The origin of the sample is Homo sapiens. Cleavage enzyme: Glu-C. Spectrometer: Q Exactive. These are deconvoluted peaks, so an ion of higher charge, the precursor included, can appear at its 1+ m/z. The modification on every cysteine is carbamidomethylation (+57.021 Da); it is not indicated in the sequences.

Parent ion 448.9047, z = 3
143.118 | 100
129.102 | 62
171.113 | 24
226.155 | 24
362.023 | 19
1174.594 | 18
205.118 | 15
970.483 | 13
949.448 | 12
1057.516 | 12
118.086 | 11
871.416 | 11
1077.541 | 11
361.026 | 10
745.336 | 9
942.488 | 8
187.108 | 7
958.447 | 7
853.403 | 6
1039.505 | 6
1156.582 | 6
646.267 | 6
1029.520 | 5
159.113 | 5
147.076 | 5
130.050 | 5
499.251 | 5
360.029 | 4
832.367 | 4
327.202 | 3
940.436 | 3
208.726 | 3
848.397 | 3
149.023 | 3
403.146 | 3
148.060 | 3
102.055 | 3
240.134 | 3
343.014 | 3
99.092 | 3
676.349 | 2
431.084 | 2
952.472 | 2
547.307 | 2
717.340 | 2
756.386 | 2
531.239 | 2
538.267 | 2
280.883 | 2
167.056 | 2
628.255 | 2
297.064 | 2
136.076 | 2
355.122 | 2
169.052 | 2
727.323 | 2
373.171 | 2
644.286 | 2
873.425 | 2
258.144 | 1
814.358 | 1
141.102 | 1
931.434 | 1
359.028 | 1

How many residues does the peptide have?
The peptide has 13 residues.

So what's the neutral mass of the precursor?
By the relation M = (m/z − 1.00728) × 3, M is 1343.692 Da.

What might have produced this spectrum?
AVPKTGDEKDVSV (prob. 99%)

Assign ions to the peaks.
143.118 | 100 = a2
129.102 | 62 = ?
171.113 | 24 = b2
226.155 | 24 = internal PK
362.023 | 19 = ?
1174.594 | 18 = y11
205.118 | 15 = y2
970.483 | 13 = ?
949.448 | 12 = y9
1057.516 | 12 = ?
118.086 | 11 = y1
871.416 | 11 = ?
1077.541 | 11 = y10
361.026 | 10 = ?
745.336 | 9 = ?
942.488 | 8 = ?
187.108 | 7 = y2-H2O
958.447 | 7 = ?
853.403 | 6 = ?
1039.505 | 6 = ?
1156.582 | 6 = y11-H2O
646.267 | 6 = ?
1029.520 | 5 = ?
159.113 | 5 = ?
147.076 | 5 = ?
130.050 | 5 = ?
499.251 | 5 = internal PKTGD
360.029 | 4 = ?
832.367 | 4 = ?
327.202 | 3 = internal PKT
940.436 | 3 = ?
208.726 | 3 = ?
848.397 | 3 = y8
149.023 | 3 = ?
403.146 | 3 = internal TGDE
148.060 | 3 = ?
102.055 | 3 = imm(E)
240.134 | 3 = internal EK-H2O
343.014 | 3 = ?
99.092 | 3 = ?
676.349 | 2 = y6
431.084 | 2 = ?
952.472 | 2 = ?
547.307 | 2 = y5
717.340 | 2 = ?
756.386 | 2 = ?
531.239 | 2 = ?
538.267 | 2 = ?
280.883 | 2 = ?
167.056 | 2 = ?
628.255 | 2 = ?
297.064 | 2 = ?
136.076 | 2 = ?
355.122 | 2 = ?
169.052 | 2 = ?
727.323 | 2 = ?
373.171 | 2 = internal DEK
644.286 | 2 = ?
873.425 | 2 = ?
258.144 | 1 = internal EK
814.358 | 1 = ?
141.102 | 1 = ?
931.434 | 1 = y9-H2O
359.028 | 1 = ?

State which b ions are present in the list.
b2.

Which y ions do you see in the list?
y1, y2, y5, y6, y8, y9, y10 and y11.

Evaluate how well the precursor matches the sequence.
The calculated value is m/z 448.9050, and the resulting error is -0.7 ppm.